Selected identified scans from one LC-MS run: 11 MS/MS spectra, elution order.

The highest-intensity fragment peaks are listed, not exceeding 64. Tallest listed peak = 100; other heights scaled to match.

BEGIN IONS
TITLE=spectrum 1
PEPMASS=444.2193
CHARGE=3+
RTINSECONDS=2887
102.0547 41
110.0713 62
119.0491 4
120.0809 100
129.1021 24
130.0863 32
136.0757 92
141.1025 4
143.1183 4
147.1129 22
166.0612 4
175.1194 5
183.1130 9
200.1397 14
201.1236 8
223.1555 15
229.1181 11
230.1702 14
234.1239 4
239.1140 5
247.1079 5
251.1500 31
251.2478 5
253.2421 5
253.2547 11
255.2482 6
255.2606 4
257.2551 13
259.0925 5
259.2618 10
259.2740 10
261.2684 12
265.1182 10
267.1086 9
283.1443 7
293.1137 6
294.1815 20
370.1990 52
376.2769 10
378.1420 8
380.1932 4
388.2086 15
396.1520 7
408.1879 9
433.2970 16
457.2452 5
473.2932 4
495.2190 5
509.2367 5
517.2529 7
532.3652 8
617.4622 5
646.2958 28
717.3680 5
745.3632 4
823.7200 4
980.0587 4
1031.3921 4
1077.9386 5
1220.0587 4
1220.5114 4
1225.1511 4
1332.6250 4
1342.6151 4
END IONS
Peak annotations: [(147.1129, "y1"), (294.1815, "y2"), (457.2452, "y3"), (251.1500, "b2"), (388.2086, "b3"), (517.2529, "b4"), (646.2958, "b5"), (745.3632, "b6"), (129.1021, "y1-H2O"), (130.0863, "y1-NH3"), (370.1990, "b3-H2O"), (223.1555, "a2"), (717.3680, "a6"), (201.1236, "int. EV-CO"), (229.1181, "int. EV"), (239.1140, "int. HE-CO"), (259.0925, "int. EE"), (265.1182, "int. EY-CO"), (267.1086, "int. HE"), (293.1137, "int. EY"), (378.1420, "int. HEE-H2O"), (380.1932, "int. LHE"), (396.1520, "int. HEE"), (495.2190, "int. HEEV"), (509.2367, "int. LHEE"), (102.0547, "E immonium"), (110.0713, "H immonium"), (120.0809, "F immonium"), (136.0757, "Y immonium")]
Candidates:
1. HLHEEVEYFK | high
Explained intensity: 73%
Cleavages seen: 8 of 9
Residues the ladder does not order: H1-L2

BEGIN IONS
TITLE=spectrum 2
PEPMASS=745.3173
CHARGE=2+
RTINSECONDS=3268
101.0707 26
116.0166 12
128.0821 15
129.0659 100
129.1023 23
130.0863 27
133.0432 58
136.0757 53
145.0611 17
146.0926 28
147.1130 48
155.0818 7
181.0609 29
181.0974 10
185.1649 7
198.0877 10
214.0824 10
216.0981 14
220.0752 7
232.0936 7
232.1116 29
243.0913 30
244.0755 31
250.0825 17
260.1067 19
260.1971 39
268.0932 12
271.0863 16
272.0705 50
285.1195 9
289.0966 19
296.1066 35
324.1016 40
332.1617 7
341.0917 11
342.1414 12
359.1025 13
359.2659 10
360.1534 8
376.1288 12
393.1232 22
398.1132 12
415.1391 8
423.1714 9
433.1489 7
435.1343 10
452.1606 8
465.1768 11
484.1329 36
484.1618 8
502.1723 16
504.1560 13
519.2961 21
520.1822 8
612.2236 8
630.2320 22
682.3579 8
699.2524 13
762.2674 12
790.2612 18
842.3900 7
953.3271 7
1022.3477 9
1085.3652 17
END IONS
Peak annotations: [(147.1130, "y1"), (260.1971, "y2"), (359.2659, "y3"), (519.2961, "y4"), (682.3579, "y5"), (842.3900, "y6"), (289.0966, "b2"), (376.1288, "b3"), (433.1489, "b4"), (520.1822, "b5"), (129.1023, "y1-H2O"), (130.0863, "y1-NH3"), (271.0863, "b2-H2O"), (272.0705, "b2-NH3"), (359.1025, "b3-NH3"), (415.1391, "b4-H2O"), (502.1723, "b5-H2O"), (630.2320, "b6-H2O"), (790.2612, "b7-H2O"), (953.3271, "b8-H2O"), (101.0707, "a1"), (214.0824, "int. SGS-H2O"), (232.0936, "int. SGS"), (360.1534, "int. SGSQ"), (423.1714, "int. YC[Carbamidomethyl]V"), (452.1606, "int. QC[Carbamidomethyl]Y"), (484.1329, "int. C[Carbamidomethyl]YC[Carbamidomethyl]"), (133.0432, "C(cam) immonium"), (136.0757, "Y immonium")]
Candidates:
1. QC[Carbamidomethyl]SGSQC[Carbamidomethyl]YC[Carbamidomethyl]VLK | high
Explained intensity: 48%
Cleavages seen: 10 of 11
Residues the ladder does not order: Q1-C2

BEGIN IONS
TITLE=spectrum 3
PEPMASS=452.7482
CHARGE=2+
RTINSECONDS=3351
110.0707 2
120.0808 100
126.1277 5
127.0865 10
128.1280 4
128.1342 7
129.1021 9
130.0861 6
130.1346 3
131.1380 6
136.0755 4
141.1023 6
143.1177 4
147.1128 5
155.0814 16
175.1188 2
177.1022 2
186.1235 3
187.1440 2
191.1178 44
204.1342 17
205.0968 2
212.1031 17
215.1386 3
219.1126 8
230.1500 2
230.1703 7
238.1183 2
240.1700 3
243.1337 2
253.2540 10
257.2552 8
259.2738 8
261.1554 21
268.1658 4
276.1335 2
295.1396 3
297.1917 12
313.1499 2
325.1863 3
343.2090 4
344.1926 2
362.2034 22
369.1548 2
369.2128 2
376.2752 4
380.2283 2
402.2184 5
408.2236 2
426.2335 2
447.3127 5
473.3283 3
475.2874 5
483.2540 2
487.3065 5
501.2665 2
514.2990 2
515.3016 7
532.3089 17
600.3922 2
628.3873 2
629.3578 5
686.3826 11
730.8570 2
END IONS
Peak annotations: [(147.1128, "y1"), (204.1342, "y2"), (261.1554, "y3"), (362.2034, "y4"), (475.2874, "y5"), (532.3089, "y6"), (629.3578, "y7"), (686.3826, "y8"), (219.1126, "b2"), (276.1335, "b3"), (129.1021, "y1-H2O"), (130.0861, "y1-NH3"), (186.1235, "y2-H2O"), (344.1926, "y4-H2O"), (514.2990, "y6-H2O"), (408.2236, "y9-H2O²⁺"), (191.1178, "a2"), (127.0865, "int. GP-CO"), (155.0814, "int. GP"), (177.1022, "int. FG-CO"), (187.1440, "int. LT-CO"), (205.0968, "int. FG"), (212.1031, "int. GPG"), (215.1386, "int. LT"), (268.1658, "int. PGL"), (325.1863, "int. GPGL"), (369.2128, "int. PGLT"), (426.2335, "int. PGLTG"), (483.2540, "int. PGLTGG"), (120.0808, "F immonium")]
Candidates:
1. AFGPGLTGGK | high
Explained intensity: 70%
Cleavages seen: 8 of 9
Residues the ladder does not order: A1-F2

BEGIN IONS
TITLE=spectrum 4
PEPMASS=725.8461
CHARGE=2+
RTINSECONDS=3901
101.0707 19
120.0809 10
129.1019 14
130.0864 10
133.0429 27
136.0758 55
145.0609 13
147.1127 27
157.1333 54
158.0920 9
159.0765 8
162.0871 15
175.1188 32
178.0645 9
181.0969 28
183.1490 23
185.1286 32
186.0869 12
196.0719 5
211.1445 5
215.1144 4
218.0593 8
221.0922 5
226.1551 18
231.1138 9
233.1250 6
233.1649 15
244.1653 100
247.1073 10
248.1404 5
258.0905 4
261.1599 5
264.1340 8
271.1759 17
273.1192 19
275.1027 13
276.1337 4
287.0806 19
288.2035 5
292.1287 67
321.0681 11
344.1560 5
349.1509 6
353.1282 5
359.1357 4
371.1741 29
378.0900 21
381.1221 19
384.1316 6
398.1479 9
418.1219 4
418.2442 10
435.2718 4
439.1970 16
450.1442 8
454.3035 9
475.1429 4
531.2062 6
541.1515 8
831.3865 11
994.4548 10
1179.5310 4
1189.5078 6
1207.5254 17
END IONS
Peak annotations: [(147.1127, "y1"), (244.1653, "y2"), (454.3035, "y4"), (831.3865, "y7"), (994.4548, "y8"), (1179.5310, "y10"), (185.1286, "b2"), (1207.5254, "b11"), (129.1019, "y1-H2O"), (130.0864, "y1-NH3"), (226.1551, "y2-H2O"), (1189.5078, "b11-H2O"), (157.1333, "a2"), (273.1192, "int. SGQ"), (344.1560, "int. ASGQ"), (349.1509, "int. GQY"), (371.1741, "int. C[Carbamidomethyl]PI"), (378.0900, "int. GC[Carbamidomethyl]C[Carbamidomethyl]"), (381.1221, "int. YGC[Carbamidomethyl]"), (418.1219, "int. C[Carbamidomethyl]C[Carbamidomethyl]P"), (475.1429, "int. GC[Carbamidomethyl]C[Carbamidomethyl]P"), (531.2062, "int. C[Carbamidomethyl]C[Carbamidomethyl]PI"), (541.1515, "int. YGC[Carbamidomethyl]C[Carbamidomethyl]"), (101.0707, "Q immonium"), (133.0429, "C(cam) immonium"), (136.0758, "Y immonium")]
Candidates:
1. LASGQYGC[Carbamidomethyl]C[Carbamidomethyl]PIPK | high
Explained intensity: 54%
Cleavages seen: 7 of 12
Residues the ladder does not order: L1-A2, G4-Q5, G7-C9, P10-I11

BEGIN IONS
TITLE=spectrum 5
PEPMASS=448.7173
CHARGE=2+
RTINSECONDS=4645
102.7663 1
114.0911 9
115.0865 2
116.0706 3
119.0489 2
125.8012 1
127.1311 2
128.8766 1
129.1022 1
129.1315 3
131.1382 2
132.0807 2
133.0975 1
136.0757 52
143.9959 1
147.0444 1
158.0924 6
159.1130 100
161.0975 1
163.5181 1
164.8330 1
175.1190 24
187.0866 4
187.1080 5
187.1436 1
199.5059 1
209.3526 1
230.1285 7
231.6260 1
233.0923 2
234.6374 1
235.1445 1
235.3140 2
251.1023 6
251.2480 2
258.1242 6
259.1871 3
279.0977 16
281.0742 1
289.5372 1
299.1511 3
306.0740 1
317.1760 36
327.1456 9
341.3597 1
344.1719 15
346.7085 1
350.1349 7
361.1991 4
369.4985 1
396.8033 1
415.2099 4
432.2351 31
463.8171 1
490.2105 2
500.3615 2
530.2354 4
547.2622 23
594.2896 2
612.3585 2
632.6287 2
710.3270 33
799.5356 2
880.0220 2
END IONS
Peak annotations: [(175.1190, "y1"), (361.1991, "y2"), (432.2351, "y3"), (547.2622, "y4"), (710.3270, "y5"), (187.1080, "b2"), (158.0924, "y1-NH3"), (344.1719, "y2-NH3"), (415.2099, "y3-NH3"), (530.2354, "y4-NH3"), (159.1130, "a2"), (230.1285, "int. AW-CO"), (251.1023, "int. YD-CO"), (258.1242, "int. AW"), (279.0977, "int. YD"), (350.1349, "int. YDA"), (136.0757, "Y immonium")]
Candidates:
1. SVYDAWR | high
Explained intensity: 72%
Cleavages seen: 5 of 6
Residues the ladder does not order: S1-V2

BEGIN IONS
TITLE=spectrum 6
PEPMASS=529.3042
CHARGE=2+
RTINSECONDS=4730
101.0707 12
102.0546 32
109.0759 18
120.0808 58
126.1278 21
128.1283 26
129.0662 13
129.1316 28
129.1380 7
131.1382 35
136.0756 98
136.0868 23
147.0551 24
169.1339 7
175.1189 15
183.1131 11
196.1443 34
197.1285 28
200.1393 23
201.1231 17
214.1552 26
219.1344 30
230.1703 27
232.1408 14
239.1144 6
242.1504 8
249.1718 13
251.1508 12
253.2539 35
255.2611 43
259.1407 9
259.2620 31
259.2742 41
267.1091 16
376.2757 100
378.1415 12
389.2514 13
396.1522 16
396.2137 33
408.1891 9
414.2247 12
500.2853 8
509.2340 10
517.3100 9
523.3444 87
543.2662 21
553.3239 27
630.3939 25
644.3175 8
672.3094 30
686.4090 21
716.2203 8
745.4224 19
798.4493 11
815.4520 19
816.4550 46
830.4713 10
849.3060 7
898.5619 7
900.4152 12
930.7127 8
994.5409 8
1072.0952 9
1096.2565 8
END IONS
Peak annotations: [(175.1189, "y1"), (389.2514, "y3"), (517.3100, "y4"), (630.3939, "y5"), (745.4224, "y6"), (816.4550, "y7"), (242.1504, "b2"), (259.1407, "y2-NH3"), (500.2853, "y4-NH3"), (798.4493, "y7-H2O"), (101.0707, "a1"), (214.1552, "a2")]
Candidates:
1. QIADIQLTR | fairly high
Explained intensity: 14%
Cleavages seen: 6 of 8
Residues the ladder does not order: Q1-I2, L7-T8

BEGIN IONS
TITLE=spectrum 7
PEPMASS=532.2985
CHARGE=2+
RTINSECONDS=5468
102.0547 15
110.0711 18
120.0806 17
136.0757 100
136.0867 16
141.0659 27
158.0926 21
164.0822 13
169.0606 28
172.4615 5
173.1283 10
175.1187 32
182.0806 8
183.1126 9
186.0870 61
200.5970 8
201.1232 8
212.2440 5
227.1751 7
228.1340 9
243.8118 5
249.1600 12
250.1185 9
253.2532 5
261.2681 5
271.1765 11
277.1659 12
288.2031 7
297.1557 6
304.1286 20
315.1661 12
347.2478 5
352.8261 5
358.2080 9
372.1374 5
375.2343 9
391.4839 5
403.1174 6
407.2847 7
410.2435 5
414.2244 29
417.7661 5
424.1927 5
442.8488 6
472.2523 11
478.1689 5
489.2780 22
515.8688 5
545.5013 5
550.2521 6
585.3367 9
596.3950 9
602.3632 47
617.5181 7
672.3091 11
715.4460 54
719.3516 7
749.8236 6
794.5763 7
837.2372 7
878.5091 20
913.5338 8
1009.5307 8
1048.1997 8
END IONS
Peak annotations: [(175.1187, "y1"), (288.2031, "y2"), (375.2343, "y3"), (489.2780, "y4"), (602.3632, "y5"), (715.4460, "y6"), (878.5091, "y7"), (186.0870, "b2"), (271.1765, "y2-NH3"), (358.2080, "y3-NH3"), (472.2523, "y4-NH3"), (585.3367, "y5-NH3"), (169.0606, "b2-NH3"), (158.0926, "a2"), (173.1283, "int. SL-CO"), (183.1126, "int. SL-H2O"), (201.1232, "int. SL"), (227.1751, "int. LI"), (228.1340, "int. IN"), (297.1557, "int. INS-H2O"), (315.1661, "int. INS"), (136.0757, "Y immonium")]
Candidates:
1. ANYLINSLR | high
Explained intensity: 57%
Cleavages seen: 7 of 8
Residues the ladder does not order: A1-N2

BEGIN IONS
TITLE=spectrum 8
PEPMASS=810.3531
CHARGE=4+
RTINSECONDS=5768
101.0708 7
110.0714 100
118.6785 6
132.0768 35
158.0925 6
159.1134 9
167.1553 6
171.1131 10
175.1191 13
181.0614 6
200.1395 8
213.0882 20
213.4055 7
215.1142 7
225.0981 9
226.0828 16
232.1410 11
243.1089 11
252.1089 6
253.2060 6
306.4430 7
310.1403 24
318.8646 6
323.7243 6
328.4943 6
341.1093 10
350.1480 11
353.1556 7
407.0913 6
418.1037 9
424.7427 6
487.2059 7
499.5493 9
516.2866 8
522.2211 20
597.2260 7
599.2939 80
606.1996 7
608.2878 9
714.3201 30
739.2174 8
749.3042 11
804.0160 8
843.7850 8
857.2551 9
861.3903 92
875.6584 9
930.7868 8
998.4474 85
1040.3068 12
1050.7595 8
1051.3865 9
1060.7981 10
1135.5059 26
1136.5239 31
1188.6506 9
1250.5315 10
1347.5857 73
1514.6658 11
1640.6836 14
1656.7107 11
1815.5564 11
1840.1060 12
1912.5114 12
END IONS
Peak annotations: [(175.1191, "y1"), (232.1410, "y2"), (599.2939, "y5"), (714.3201, "y6"), (861.3903, "y7"), (998.4474, "y8"), (1135.5059, "y9"), (1250.5315, "y10"), (1347.5857, "y11"), (1656.7107, "y14"), (243.1089, "b2"), (158.0925, "y1-NH3"), (225.0981, "b2-H2O"), (226.0828, "b2-NH3"), (341.1093, "b3-NH3"), (215.1142, "a2"), (213.0882, "int. PD"), (252.1089, "int. HN"), (310.1403, "int. PPD"), (350.1480, "int. PDH"), (353.1556, "int. THN"), (487.2059, "int. PDHH"), (522.2211, "int. PPDPD"), (749.3042, "int. PDHHFD"), (101.0708, "Q immonium"), (110.0714, "H immonium")]
Candidates:
1. NQDNEDTHNINSVTPPDPDHHFDGYFGR | fairly high
Explained intensity: 66%
Cleavages seen: 11 of 27
Residues the ladder does not order: N1-Q2, D3-T14, P15-D17, G24-F26

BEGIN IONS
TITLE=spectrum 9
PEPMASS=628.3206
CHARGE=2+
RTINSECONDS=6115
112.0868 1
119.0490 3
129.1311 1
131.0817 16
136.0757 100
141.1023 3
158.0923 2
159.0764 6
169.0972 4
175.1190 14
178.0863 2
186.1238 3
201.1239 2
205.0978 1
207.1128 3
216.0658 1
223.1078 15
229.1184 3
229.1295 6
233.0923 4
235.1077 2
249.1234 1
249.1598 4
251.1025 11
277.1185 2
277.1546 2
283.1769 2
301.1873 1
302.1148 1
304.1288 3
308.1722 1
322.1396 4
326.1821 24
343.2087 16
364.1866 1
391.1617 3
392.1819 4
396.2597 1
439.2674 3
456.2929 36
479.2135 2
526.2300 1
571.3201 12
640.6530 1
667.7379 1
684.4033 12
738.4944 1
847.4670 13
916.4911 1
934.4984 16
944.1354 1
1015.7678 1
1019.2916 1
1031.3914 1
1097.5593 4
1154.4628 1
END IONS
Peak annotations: [(175.1190, "y1"), (343.2087, "y3"), (456.2929, "y4"), (571.3201, "y5"), (684.4033, "y6"), (847.4670, "y7"), (934.4984, "y8"), (1097.5593, "y9"), (159.0764, "b2"), (322.1396, "b3"), (158.0923, "y1-NH3"), (229.1295, "y2-NH3"), (326.1821, "y3-NH3"), (439.2674, "y4-NH3"), (277.1546, "y5-H2O²⁺"), (916.4911, "y8-H2O"), (304.1288, "b3-H2O"), (391.1617, "b4-H2O"), (131.0817, "a2"), (141.1023, "int. PA-CO"), (169.0972, "int. PA"), (201.1239, "int. ID-CO"), (207.1128, "int. AY-CO"), (223.1078, "int. YS-CO"), (229.1184, "int. ID"), (233.0923, "int. YS-H2O"), (235.1077, "int. AY"), (251.1025, "int. YS"), (364.1866, "int. SYI"), (392.1819, "int. YID"), (479.2135, "int. SYID"), (112.0868, "R-NH3 immonium"), (136.0757, "Y immonium")]
Candidates:
1. SAYSYIDLPAR | high
Explained intensity: 91%
Cleavages seen: 8 of 10
Residues the ladder does not order: S1-A2, P9-A10

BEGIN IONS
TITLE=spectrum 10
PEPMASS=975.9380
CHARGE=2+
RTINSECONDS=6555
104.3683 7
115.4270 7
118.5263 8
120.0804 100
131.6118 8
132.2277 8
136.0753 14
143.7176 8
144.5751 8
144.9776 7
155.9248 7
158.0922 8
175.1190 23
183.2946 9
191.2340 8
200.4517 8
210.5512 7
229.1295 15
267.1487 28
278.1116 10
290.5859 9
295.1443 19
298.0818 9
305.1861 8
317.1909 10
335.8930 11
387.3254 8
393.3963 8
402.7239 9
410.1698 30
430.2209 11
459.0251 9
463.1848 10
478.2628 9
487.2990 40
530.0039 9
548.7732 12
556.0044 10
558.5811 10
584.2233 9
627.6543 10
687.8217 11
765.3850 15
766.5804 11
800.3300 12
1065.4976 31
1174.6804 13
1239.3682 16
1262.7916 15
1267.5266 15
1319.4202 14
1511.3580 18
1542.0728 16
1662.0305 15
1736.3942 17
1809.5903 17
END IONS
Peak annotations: [(175.1190, "y1"), (317.1909, "y3"), (487.2990, "y5"), (765.3850, "y7"), (1065.4976, "y10"), (295.1443, "b2"), (410.1698, "b3"), (158.0922, "y1-NH3"), (229.1295, "y2-NH3"), (267.1487, "a2"), (278.1116, "int. NY"), (120.0804, "F immonium"), (136.0753, "Y immonium")]
Candidates:
1. FFDANYQGNEYDAVAAR | fairly high
Explained intensity: 43%
Cleavages seen: 7 of 16
Residues the ladder does not order: A4-Q7, G8-E10, Y11-D12, A13-V14

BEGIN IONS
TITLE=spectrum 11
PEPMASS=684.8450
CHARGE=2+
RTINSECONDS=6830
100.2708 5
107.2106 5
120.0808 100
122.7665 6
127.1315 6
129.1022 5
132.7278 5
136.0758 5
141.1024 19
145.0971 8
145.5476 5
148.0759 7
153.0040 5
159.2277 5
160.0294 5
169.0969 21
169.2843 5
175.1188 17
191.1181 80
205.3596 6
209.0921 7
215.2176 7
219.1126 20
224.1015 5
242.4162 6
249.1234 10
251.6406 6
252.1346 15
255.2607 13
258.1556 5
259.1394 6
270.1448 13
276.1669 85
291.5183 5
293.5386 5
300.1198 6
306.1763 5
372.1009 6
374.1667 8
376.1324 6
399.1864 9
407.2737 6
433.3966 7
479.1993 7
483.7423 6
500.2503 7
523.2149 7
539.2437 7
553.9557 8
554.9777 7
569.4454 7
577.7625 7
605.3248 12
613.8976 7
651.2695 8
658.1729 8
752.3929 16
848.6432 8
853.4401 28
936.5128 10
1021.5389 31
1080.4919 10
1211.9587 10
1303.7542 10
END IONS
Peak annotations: [(175.1188, "y1"), (276.1669, "y2"), (605.3248, "y5"), (752.3929, "y6"), (853.4401, "y7"), (1021.5389, "y9"), (219.1126, "b2"), (258.1556, "y2-H2O"), (259.1394, "y2-NH3"), (374.1667, "y3-NH3"), (191.1181, "a2"), (141.1024, "int. PA-CO"), (169.0969, "int. PA"), (249.1234, "int. TF"), (252.1346, "int. PAT-H2O"), (270.1448, "int. PAT"), (399.1864, "int. EPAT"), (120.0808, "F immonium")]
Candidates:
1. AFEPATFTIDTR | high
Explained intensity: 62%
Cleavages seen: 7 of 11
Residues the ladder does not order: A1-F2, P4-A5, T8-D10

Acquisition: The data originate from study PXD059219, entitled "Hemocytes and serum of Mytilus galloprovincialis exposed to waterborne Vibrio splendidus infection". Source organism: Mytilus galloprovincialis. Conditions of this sample: run type: fraction series; material: hemocytes; tmt mix: 5 control and 5 Vibrio splendidus infected pools; fraction: high pH fraction 2. The peptides come from proteins digested with trypsin. The instrument in this experiment was LTQ Orbitrap Elite.